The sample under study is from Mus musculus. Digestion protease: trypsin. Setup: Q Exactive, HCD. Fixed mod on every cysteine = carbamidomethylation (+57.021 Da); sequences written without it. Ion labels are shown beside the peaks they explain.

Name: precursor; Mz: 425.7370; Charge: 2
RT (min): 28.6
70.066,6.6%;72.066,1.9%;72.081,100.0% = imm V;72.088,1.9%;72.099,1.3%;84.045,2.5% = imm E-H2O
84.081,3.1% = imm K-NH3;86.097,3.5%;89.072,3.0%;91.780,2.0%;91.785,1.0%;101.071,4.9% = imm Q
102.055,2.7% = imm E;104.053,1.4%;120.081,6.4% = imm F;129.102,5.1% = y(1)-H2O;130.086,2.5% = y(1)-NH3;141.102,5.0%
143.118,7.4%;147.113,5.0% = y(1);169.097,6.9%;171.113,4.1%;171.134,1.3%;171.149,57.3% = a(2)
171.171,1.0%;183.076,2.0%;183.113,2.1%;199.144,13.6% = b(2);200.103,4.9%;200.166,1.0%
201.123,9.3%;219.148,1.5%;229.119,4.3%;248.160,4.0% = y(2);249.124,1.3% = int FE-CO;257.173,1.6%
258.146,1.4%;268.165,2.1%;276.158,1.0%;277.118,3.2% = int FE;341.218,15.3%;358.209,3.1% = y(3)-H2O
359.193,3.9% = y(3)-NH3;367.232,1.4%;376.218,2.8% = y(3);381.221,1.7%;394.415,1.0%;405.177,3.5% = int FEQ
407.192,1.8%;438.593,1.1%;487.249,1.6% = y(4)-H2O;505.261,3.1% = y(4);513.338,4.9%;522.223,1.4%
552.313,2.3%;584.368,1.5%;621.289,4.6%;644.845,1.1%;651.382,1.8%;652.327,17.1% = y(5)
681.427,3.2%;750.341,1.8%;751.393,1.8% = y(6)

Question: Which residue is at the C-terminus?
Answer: K (lysine).

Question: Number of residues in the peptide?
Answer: 7 residues.

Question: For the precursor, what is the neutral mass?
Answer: The expression (m/z − 1.00728) × 2 evaluates to 849.459 Da.

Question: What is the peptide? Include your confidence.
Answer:
1) VVFEQTK (confidence 99%)